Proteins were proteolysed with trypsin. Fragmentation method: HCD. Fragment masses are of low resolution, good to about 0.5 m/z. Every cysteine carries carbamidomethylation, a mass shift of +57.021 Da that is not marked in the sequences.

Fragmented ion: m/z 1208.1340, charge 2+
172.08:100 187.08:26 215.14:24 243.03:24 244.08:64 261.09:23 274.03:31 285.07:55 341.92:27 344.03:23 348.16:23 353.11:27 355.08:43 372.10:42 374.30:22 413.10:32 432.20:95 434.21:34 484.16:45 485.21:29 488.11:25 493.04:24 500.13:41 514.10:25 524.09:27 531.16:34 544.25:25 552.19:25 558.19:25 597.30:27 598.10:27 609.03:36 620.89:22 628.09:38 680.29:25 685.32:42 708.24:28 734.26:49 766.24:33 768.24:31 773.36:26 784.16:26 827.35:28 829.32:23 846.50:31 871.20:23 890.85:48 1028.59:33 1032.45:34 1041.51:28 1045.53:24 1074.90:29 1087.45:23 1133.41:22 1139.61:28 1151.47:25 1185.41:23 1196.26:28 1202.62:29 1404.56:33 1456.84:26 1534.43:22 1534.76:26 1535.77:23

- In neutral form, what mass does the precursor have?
  Using (m/z − 1.00728) × 2, the mass is 2414.253 Da.

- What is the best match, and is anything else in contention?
  [Carbamyl]-QLFSGGTFPEDFSILFTIKPK
Reliability: probable

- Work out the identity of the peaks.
  244.08,y2
372.10,y3
846.50,y7
597.30,y10^2
1534.76,y13
768.24,y13^2
172.08,b1
285.07,b2
432.20,b3
734.26,b7
1028.59,y9-18
558.19,b5-18
1535.77,y13 13C

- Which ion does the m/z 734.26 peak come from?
  The ion b7 accounts for m/z 734.26: the first 7 residues (QLFSGGT), charge 1+.